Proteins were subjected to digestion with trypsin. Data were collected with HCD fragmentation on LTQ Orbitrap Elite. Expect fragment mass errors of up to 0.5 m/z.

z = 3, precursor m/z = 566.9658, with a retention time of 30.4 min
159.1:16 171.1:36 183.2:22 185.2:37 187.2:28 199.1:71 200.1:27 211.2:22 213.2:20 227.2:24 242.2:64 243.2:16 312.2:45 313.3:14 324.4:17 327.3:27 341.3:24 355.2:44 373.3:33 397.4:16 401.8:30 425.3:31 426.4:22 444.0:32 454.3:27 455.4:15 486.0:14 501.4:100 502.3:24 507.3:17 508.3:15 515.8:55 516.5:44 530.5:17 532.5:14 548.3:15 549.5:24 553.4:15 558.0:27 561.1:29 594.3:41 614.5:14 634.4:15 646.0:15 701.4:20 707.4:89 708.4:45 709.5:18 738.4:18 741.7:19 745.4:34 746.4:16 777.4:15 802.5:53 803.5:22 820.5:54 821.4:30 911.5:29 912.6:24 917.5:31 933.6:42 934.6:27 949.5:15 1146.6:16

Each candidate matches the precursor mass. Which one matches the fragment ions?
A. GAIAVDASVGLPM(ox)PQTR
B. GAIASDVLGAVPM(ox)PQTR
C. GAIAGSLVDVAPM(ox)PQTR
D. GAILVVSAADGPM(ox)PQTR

D fits best. b and y ion matches: 8 for A, 8 for B, 8 for C and 14 for D.

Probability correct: 99%
Ions assigned: b3 = 242.2, a4 = 327.3, b4 = 355.2, y6^2 = 373.3, y7^2 = 401.8, b5 = 454.3, y4 = 501.4, y4+i = 502.3, y10^2 = 530.5, b6 = 553.4, precursor-H2O^3 = 561.1, y12-H2O^2 = 614.5, y6 = 745.4, y6+i = 746.4, y7 = 802.5, y7+i = 803.5, y8 = 917.5, y11 = 1146.6